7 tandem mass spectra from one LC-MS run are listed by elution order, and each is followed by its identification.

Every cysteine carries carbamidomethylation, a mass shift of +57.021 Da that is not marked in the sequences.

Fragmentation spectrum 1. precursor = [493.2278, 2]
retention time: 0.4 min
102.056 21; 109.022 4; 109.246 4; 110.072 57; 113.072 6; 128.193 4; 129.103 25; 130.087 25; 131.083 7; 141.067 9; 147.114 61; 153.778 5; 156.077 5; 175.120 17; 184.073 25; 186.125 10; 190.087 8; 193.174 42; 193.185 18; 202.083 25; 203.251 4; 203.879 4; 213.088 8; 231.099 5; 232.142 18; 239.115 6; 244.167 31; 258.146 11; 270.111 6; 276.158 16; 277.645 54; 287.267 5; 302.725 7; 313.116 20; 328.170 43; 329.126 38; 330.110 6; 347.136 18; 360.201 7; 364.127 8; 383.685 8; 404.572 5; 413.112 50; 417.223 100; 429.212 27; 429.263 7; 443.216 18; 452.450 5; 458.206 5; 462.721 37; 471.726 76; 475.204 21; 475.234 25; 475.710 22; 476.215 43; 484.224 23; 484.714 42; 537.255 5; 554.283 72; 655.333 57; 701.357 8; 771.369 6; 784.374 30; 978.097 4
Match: [Carbamyl]-GTETHGQGR
Confidence: high
Theoretical neutral mass: 984.4373 Da; Protein: Cornulin (CRNN, Q9UBG3); Protein's organism: Homo sapiens; Order not fixed by the main ion series: none
Fragment annotation: 102.06 = E immonium, 110.07 = H immonium, 175.12 = y1+, 184.07 = b2-H2O+, 202.08 = b2+, 213.09 = internal-TE-H2O, 231.10 = internal-TE, 232.14 = y2+, 239.12 = internal-TH, 277.65 = y5++, 313.12 = b3-H2O+, 328.17 = y6++, 360.20 = y3+, 383.69 = y7-H2O++, 417.22 = y4+, 443.22 = y8++, 484.22 = prec-H2O++, 484.71 = prec-NH3++, 537.26 = y5-NH3+, 554.28 = y5+, 655.33 = y6+, 784.37 = y7+

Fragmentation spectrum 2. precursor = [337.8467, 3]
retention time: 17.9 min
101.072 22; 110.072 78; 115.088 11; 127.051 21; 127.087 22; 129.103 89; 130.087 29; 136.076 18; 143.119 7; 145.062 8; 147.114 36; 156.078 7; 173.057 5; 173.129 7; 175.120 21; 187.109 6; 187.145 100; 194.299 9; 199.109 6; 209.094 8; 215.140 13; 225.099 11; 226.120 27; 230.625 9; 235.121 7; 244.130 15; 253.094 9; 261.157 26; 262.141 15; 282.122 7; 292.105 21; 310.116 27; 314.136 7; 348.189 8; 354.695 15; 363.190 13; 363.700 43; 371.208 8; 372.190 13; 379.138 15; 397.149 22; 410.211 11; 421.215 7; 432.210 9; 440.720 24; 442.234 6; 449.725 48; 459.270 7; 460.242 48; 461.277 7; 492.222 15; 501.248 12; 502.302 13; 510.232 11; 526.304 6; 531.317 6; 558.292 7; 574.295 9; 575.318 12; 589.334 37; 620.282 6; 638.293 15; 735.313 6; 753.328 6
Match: LGDHSLQNK
Confidence: high
Theoretical neutral mass: 1010.5145 Da; Protein: Kallikrein-8 (KLK8, O60259); Protein's organism: Homo sapiens; Order not fixed by the main ion series: L6-Q7
Fragment annotation: 101.07 = Q immonium, 110.07 = H immonium, 129.10 = y1-H2O+, 130.09 = y1-NH3+, 143.12 = a2+, 147.11 = y1+, 244.13 = y2-NH3+, 261.16 = y2+, 310.12 = internal-GDH, 354.70 = y6-H2O++, 363.70 = y6++, 371.21 = y3-H2O+, 372.19 = y3-NH3+, 397.15 = internal-GDHS, 421.22 = y7++, 440.72 = y8-H2O++, 449.73 = y8++, 492.22 = b5-H2O+, 502.30 = y4+, 510.23 = b5+, 589.33 = y5+

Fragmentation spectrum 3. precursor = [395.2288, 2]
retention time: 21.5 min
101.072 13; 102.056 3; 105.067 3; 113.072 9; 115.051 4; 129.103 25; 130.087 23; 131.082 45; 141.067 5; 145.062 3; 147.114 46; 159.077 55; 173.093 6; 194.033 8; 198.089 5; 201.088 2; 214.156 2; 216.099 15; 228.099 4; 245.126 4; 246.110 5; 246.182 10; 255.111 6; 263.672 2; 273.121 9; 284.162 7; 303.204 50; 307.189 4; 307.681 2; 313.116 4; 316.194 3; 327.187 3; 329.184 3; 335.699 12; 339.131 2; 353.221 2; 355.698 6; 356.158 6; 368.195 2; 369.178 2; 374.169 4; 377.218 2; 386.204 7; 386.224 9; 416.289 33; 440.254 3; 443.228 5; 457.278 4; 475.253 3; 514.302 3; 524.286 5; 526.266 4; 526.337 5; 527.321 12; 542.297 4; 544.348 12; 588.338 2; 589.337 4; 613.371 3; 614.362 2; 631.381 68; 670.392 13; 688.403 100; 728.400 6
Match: TGSQIGVK
Confidence: high
Theoretical neutral mass: 788.4392 Da; Protein: Serine protease inhibitor Kazal-type 5 (SPINK5, Q9NQ38); Protein's organism: Homo sapiens; Order not fixed by the main ion series: none
Fragment annotation: 101.07 = Q immonium, 129.10 = y1-H2O+, 130.09 = y1-NH3+, 131.08 = a2+, 141.07 = b2-H2O+, 145.06 = internal-GS, 147.11 = y1+, 159.08 = b2+, 198.09 = internal-SQ-H2O, 216.10 = internal-SQ, 228.10 = b3-H2O+, 246.11 = b3+, 246.18 = y2+, 255.11 = internal-GSQ-H2O, 273.12 = internal-GSQ, 303.20 = y3+, 307.19 = y6-H2O++, 307.68 = y6-NH3++, 316.19 = y6++, 329.18 = internal-SQI, 335.70 = y7-H2O++, 356.16 = b4-H2O+, 374.17 = b4+, 386.20 = internal-GSQI, 386.22 = prec-H2O++, 416.29 = y4+, 526.27 = b6-H2O+, 527.32 = y5-NH3+, 544.35 = y5+, 613.37 = y6-H2O+, 631.38 = y6+, 670.39 = y7-H2O+, 688.40 = y7+

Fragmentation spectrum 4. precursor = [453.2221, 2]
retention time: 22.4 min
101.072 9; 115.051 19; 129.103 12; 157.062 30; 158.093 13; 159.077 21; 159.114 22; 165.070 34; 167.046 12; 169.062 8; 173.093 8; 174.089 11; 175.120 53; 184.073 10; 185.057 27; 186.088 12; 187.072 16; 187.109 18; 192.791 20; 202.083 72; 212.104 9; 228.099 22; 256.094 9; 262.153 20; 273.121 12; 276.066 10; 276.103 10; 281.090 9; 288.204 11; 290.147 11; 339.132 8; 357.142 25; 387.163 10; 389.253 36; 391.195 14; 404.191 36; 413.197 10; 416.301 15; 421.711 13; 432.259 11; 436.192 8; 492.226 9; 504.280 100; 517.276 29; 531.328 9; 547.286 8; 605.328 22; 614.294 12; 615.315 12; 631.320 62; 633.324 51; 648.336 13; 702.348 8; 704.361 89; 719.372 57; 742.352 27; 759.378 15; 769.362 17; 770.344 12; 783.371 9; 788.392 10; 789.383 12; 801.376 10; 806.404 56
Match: SNAEDTLR
Confidence: fairly high
Theoretical neutral mass: 904.4250 Da; Order not fixed by the main ion series: S1-N2
Fragment annotation: 158.09 = y1-NH3+, 174.09 = a2+, 175.12 = y1+, 184.07 = b2-H2O+, 185.06 = b2-NH3+, 202.08 = b2+, 256.09 = b3-NH3+, 273.12 = b3+, 288.20 = y2+, 389.25 = y3+, 504.28 = y4+, 615.32 = y5-H2O+, 633.32 = y5+, 704.36 = y6+, 801.38 = y7-NH3+

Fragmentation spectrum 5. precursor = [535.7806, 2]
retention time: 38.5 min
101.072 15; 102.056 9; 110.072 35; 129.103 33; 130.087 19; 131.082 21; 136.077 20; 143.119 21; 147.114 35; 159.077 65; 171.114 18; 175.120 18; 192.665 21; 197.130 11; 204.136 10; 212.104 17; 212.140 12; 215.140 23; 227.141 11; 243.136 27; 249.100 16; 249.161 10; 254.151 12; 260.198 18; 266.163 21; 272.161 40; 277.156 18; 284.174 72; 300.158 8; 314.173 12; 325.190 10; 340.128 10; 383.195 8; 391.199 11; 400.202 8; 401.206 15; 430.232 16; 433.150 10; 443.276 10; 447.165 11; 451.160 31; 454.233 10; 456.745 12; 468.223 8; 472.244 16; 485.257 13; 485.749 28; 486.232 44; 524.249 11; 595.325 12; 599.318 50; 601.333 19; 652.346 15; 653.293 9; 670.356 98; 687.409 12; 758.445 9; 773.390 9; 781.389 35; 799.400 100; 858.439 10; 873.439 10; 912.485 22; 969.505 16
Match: TGLEAISN[Deamidated]HK
Confidence: high
Theoretical neutral mass: 1069.5404 Da; Protein: SPARC-like protein 1 (SPARCL1, Q14515); Protein's organism: Homo sapiens; Order not fixed by the main ion series: S7-N8
Fragment annotation: 102.06 = E immonium, 110.07 = H immonium, 129.10 = y1-H2O+, 130.09 = y1-NH3+, 131.08 = a2+, 143.12 = internal-GL-CO, 147.11 = y1+, 159.08 = b2+, 171.11 = internal-GL, 215.14 = internal-LE-CO, 243.14 = internal-LE, 254.15 = b3-H2O+, 266.16 = y2-H2O+, 272.16 = b3+, 284.17 = y2+, 300.16 = internal-GLE, 314.17 = internal-LEA, 340.13 = internal-SN[Deamidated]H, 383.20 = b4-H2O+, 391.20 = y7-H2O++, 400.20 = y7++, 401.21 = b4+, 454.23 = b5-H2O+, 456.75 = y8++, 468.22 = y4-H2O+, 472.24 = b5+, 485.26 = y9++, 486.23 = y4+, 599.32 = y5+, 652.35 = y6-H2O+, 670.36 = y6+, 781.39 = y7-H2O+, 799.40 = y7+, 912.49 = y8+, 969.51 = y9+

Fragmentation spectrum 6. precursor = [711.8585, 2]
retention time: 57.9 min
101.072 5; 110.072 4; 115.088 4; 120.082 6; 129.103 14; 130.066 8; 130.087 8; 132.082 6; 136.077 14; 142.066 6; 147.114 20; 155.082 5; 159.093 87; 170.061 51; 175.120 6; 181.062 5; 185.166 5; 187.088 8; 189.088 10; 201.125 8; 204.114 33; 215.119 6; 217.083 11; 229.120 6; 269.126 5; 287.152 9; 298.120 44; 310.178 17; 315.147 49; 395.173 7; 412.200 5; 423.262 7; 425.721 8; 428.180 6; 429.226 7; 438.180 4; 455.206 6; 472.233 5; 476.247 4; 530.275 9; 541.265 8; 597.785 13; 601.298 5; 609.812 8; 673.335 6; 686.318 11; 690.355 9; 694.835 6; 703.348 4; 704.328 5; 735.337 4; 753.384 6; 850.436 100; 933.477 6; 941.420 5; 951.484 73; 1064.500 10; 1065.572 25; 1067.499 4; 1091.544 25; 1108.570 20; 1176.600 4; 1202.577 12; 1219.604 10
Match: WQR[Deamidated]TPSNELYK
Confidence: high
Theoretical neutral mass: 1421.6939 Da; Protein: Programmed cell death 6-interacting protein (PDCD6IP, Q8WUM4); Protein's organism: Homo sapiens; Order not fixed by the main ion series: W1-Q2, S6-E8
Fragment annotation: 101.07 = Q immonium, 129.10 = y1-H2O+, 130.09 = y1-NH3+, 136.08 = Y immonium, 147.11 = y1+, 159.09 = W immonium, 287.15 = a2+, 298.12 = b2-NH3+, 310.18 = y2+, 315.15 = b2+, 423.26 = y3+, 425.72 = y7++, 428.18 = internal-PSNE, 455.21 = b3-NH3+, 472.23 = b3+, 476.25 = y8++, 541.27 = internal-PSNEL, 609.81 = y10-H2O++, 703.35 = prec-NH3++, 704.33 = internal-PSNELY, 753.38 = y6+, 850.44 = y7+, 933.48 = y8-H2O+, 951.48 = y8+, 1091.54 = y9-NH3+, 1108.57 = y9+, 1219.60 = y10-NH3+

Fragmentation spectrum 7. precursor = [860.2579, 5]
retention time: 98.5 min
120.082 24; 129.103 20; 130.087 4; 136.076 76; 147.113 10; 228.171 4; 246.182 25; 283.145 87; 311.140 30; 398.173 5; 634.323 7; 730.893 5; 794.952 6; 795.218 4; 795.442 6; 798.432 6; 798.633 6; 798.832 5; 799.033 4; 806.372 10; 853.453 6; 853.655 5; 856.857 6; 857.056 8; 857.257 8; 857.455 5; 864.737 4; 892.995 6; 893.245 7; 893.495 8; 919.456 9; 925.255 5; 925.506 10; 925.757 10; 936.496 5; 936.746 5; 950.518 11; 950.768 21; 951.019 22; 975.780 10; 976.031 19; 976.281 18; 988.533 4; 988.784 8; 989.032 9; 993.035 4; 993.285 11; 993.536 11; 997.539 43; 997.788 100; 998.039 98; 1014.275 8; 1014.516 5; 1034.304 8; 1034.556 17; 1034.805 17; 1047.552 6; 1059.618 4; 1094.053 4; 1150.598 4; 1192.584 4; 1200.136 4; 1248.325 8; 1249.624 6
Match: YFSTTEDYDHEITGLRVSVGLLLVKSVQVKLGDSWDVK
Confidence: fairly high
Theoretical neutral mass: 4296.2318 Da; Protein: Pancreatic adenocarcinoma up-regulated factor (ZG16B, Q96DA0); Protein's organism: Homo sapiens; Order not fixed by the main ion series: Y1-F2, T4-L21, L22-K25, S26-V29, G32-D33, S34-D36
Fragment annotation: 120.08 = F immonium, 129.10 = y1-H2O+, 130.09 = y1-NH3+, 136.08 = Y immonium, 147.11 = y1+, 228.17 = y2-H2O+, 246.18 = y2+, 283.15 = a2+, 311.14 = b2+, 398.17 = b3+, 634.32 = y5+, 730.89 = y13++, 806.37 = y7+, 856.86 = prec-NH3^5, 857.06 = prec-NH3^5 isotope, 857.26 = prec-NH3^5 2nd isotope, 857.46 = prec-NH3^5 3rd isotope, 919.46 = y8+, 1047.55 = y9+, 1192.58 = b21++

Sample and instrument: The specimen is from Homo sapiens. The peptides come from proteins digested with trypsin. Fragmentation mode: HCD.